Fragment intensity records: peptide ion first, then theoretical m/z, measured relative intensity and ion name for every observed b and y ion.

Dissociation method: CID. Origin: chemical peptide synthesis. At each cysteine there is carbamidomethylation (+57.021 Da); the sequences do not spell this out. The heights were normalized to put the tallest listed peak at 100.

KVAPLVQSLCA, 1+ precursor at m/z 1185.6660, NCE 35
450.202 2 y4
509.345 12 b5
578.260 8 y5
608.413 28 b6
677.329 6 y6
736.472 29 b7
790.413 3 y7
823.504 15 b8
887.466 73 y8
936.588 100 b9
958.503 37 y9
1057.571 4 y10
1096.618 65 b10

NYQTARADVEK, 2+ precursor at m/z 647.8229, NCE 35
276.155 9 y2
278.114 4 b2
359.198 5 y6 2+
375.224 33 y3
403.201 4 b7 2+
406.172 9 b3
445.241 2 y8 2+
460.715 3 b8 2+
490.251 7 y4
507.220 3 b4
509.270 21 y9 2+
510.249 6 b9 2+
561.288 13 y5
574.770 11 b10 2+
578.257 2 b5
590.801 25 y10 2+
717.389 8 y6
734.358 11 b6
788.426 10 y7
805.395 7 b7
889.474 30 y8
920.422 100 b8
1017.532 20 y9
1019.490 44 b9
1148.533 50 b10

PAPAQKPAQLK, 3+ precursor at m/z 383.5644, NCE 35
169.097 11 b2
278.676 8 y5 2+
297.174 4 b6 2+
337.187 2 b4
442.272 2 y8 2+
465.246 4 b5
490.798 100 y9 2+
526.317 10 y10 2+
556.345 16 y5
593.341 1 b6

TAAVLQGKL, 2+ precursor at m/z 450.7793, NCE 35
132.102 7 y1
173.092 37 b2
244.129 30 b3
260.197 6 y2
317.218 22 y3
343.198 49 b4
364.737 8 y7 2+
385.232 70 b8 2+
400.255 5 y8 2+
456.282 15 b5
558.361 78 y5
584.340 23 b6
641.362 10 b7
657.429 31 y6
728.466 100 y7
769.457 62 b8
799.504 2 y8

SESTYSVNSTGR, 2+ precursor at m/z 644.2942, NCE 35
217.082 9 b2
232.140 7 y2
304.114 6 b3
333.188 15 y3
405.162 4 b4
420.220 66 y4
442.217 4 y8 2+
492.741 1 y9 2+
534.263 62 y5
536.257 36 y10 2+
568.225 22 b5
600.778 4 y11 2+
633.331 32 y6
655.257 5 b6
720.363 100 y7
754.325 10 b7
868.368 29 b8
883.427 43 y8
955.400 6 b9
984.474 17 y9
1056.448 4 b10
1071.506 40 y10
1113.469 2 b11

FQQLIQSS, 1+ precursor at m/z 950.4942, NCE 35
276.134 4 b2
321.140 1 y3
404.193 13 b3
434.225 1 y4
517.277 32 b4
547.309 3 y5
630.361 100 b5
675.367 11 y6
758.420 65 b6
803.426 2 y7
845.452 61 b7

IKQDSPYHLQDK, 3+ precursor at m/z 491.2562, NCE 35
147.113 2 y1
242.186 20 b2
243.140 4 b4 2+
262.140 5 y2
320.674 12 y5 2+
370.245 9 b3
390.198 5 y3
402.206 7 y6 2+
416.714 2 b7 2+
450.732 14 y7 2+
485.272 46 b4
494.248 7 y8 2+
503.282 18 y4
541.785 2 b9 2+
551.762 30 y9 2+
572.304 4 b5
605.814 5 b10 2+
615.791 100 y10 2+
640.341 21 y5
663.328 27 b11 2+
679.839 38 y11 2+
803.405 5 y6
832.420 4 b7
900.457 5 y7
987.489 5 y8

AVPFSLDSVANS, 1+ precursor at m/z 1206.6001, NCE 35
615.350 3 b6
705.341 2 y7
730.377 6 b7
792.373 3 y8
817.409 27 b8
916.477 57 b9
987.515 38 b10
1036.495 100 y10
1101.557 32 b11

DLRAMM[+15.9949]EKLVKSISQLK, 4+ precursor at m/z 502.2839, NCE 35
228.632 1 b4 2+
229.118 2 b2
260.197 2 y2
294.689 1 y5 2+
338.205 5 y6 2+
367.670 1 b6 2+
381.920 2 y10 3+
385.219 2 b3
388.255 2 y3
402.253 3 y7 2+
424.934 1 y11 3+
432.191 1 b7 2+
444.577 1 b11 3+
451.787 2 y8 2+
456.257 3 b4
473.946 100 y12 3+
475.287 37 y4
508.329 2 y9 2+
511.283 2 b13 3+
517.626 1 y13 3+
541.305 2 y14 3+
552.781 8 b9 2+
572.377 9 y10 2+
582.980 2 b15 3+
587.297 2 b5
588.372 24 y5
593.339 13 y15 3+
602.315 23 b10 2+
620.674 3 b16 3+
631.034 2 y16 3+
636.898 4 y11 2+
666.362 44 b11 2+
675.404 19 y6
709.878 1 b12 2+
710.416 1 y12 2+
734.332 3 b6
803.499 2 y7
863.375 5 b7
991.470 2 b8